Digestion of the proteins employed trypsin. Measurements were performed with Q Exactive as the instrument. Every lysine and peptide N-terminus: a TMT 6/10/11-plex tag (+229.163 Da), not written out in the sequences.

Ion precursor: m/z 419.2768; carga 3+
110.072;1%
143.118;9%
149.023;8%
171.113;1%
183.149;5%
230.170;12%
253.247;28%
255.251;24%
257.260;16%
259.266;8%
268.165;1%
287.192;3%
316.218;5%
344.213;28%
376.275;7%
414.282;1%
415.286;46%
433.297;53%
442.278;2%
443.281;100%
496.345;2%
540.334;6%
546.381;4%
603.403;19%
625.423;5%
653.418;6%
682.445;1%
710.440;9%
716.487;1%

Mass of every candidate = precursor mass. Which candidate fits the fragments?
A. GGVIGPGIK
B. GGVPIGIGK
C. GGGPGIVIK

B; GGVPIGIGK.

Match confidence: very high
Fragment matches: y_1 376.275; y_2 433.297; y_3 546.381; y_4 603.403; y_5 716.487; b_1 287.192; b_2 344.213; b_3 443.281; b_4 540.334; b_5 653.418; b_6 710.440; a_2 316.218; a_3 415.286; a_5 625.423; a_6 682.445; internal IG-CO 143.118; internal IG 171.113; internal PIG 268.165; intact tag 230.170